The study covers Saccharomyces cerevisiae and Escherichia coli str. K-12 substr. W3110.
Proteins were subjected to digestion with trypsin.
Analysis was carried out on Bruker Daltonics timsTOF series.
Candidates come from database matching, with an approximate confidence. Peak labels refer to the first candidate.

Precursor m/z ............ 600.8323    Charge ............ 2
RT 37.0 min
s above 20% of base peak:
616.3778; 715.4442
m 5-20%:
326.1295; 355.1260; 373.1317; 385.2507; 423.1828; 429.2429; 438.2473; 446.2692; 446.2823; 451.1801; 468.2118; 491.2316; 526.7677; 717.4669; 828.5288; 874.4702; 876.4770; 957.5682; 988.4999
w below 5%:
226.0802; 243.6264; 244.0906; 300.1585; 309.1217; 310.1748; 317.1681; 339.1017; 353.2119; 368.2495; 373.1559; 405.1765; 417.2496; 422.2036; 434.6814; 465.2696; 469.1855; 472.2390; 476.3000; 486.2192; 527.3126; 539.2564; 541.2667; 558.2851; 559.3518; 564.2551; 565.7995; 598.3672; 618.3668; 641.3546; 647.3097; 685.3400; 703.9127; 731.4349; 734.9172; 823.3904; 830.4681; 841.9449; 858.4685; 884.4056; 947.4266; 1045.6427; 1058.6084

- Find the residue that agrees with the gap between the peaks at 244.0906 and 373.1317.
  For a gap of 129.0411, the match is glutamate (E), with residue mass 129.0426.

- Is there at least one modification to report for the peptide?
  No reportable modification.

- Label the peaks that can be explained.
  226.0802 (b2-H2O), 244.0906 (b2), 355.1260 (b3-H2O), 373.1317 (b3), 429.2429 (y4-NH3), 446.2692 (y4), 468.2118 (b4-H2O), 469.1855 (b4-NH3), 486.2192 (b4), 527.3126 (y10-H2O^2+), 559.3518 (y5), 598.3672 (y6-H2O), 616.3778 (y6), 715.4442 (y7), 828.5288 (y8), 957.5682 (y9)

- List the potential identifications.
  ENELVGIITGR
Posterior probability: 0.99

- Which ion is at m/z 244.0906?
  Assignment for m/z 244.0906: b2, i.e. the first 2 residues (EN), charge 1+.

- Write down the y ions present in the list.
  y4, y5, y6, y7, y8 and y9.

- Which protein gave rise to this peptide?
  Inosine-5'-monophosphate dehydrogenase (guaB, P0ADG8, Escherichia coli), residues 127 to 137.

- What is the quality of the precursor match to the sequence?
  The calculated m/z equals 600.8328; accordingly, the error equals -0.8 ppm.